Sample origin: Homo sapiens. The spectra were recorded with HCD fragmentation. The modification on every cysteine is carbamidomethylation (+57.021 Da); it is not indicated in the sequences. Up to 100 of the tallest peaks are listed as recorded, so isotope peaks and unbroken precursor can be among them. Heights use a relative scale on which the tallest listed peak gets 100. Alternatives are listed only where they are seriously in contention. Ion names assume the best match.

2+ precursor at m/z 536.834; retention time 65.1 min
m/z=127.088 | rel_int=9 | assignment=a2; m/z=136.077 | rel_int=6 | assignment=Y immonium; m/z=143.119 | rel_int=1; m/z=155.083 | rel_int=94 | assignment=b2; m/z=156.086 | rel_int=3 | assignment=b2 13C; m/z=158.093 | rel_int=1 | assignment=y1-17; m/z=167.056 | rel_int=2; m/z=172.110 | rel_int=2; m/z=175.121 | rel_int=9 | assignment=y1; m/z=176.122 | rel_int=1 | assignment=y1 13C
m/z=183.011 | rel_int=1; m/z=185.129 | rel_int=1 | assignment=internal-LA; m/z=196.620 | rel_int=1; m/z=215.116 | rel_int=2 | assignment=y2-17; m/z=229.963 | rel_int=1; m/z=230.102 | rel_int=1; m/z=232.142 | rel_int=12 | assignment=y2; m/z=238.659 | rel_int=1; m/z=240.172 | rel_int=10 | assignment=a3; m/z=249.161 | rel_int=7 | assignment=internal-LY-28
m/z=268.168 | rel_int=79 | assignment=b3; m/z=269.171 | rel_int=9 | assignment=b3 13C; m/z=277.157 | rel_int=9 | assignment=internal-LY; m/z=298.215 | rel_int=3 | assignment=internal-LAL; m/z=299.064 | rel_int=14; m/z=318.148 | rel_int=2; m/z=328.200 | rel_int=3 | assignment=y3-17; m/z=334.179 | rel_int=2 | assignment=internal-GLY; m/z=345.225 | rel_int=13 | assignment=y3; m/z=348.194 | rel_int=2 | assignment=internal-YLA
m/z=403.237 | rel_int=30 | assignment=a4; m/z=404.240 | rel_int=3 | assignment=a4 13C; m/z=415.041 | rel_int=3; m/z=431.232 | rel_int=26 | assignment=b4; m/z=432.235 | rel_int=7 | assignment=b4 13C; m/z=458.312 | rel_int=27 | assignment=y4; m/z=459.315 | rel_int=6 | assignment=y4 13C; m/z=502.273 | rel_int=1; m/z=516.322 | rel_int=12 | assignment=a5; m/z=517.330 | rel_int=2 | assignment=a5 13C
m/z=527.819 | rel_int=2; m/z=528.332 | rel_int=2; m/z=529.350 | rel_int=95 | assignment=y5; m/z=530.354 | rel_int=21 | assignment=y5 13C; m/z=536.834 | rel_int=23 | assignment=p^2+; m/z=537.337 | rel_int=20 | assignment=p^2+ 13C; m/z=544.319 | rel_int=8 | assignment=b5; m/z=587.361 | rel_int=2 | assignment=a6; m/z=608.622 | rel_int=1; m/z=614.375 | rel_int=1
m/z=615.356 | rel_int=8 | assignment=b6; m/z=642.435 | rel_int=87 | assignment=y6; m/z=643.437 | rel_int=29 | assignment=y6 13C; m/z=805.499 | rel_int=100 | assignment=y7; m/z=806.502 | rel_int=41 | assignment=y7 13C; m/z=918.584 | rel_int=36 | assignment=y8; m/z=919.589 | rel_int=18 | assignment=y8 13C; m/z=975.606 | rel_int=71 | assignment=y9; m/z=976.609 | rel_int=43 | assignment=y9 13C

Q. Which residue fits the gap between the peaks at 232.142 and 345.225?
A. The match is leucine or isoleucine (L/I): gap 113.083, residue mass 113.084.

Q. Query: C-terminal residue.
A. Arginine, written R.

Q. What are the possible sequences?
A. PGLYLALLGR 99%